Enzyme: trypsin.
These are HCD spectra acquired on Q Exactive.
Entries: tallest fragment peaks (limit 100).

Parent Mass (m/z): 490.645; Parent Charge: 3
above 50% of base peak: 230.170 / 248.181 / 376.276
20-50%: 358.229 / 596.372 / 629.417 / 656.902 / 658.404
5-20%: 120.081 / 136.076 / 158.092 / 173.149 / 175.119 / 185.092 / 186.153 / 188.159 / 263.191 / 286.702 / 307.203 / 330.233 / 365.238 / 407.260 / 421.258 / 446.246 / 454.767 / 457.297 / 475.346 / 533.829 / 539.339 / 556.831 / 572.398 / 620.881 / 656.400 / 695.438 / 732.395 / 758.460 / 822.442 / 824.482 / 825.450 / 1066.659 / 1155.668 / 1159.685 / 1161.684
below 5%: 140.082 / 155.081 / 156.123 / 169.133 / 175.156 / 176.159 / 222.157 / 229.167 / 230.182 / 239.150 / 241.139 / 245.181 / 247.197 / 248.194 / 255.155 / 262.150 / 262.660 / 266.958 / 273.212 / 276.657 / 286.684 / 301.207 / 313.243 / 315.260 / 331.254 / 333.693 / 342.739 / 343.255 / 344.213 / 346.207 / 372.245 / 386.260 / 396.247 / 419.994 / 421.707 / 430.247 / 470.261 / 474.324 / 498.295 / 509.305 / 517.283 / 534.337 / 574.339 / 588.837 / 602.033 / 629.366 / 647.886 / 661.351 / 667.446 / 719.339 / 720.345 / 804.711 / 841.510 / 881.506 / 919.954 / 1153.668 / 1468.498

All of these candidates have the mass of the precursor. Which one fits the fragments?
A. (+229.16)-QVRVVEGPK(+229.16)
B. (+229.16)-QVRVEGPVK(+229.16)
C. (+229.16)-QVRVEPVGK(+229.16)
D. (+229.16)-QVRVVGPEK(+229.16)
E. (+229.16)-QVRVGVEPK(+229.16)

B, peptide (+229.16)-QVRVEGPVK(+229.16). The matched b and y ions number 5 for A, 12 for B, 8 for C, 5 for D and 5 for E.

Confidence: 0.99
Fragment matches:
ion	m/z
whole tag	230.170
y3^2	286.702
b3^2	307.203
a1	330.233
b1	358.229
y1	376.276
b5^2	421.258
b2	457.297
y2	475.346
b7^2	498.295
y3	572.398
b3-NH3	596.372
y4	629.417
b4-NH3	695.438
y5	758.460
b5-NH3	824.482
b5	841.510
b6-NH3	881.506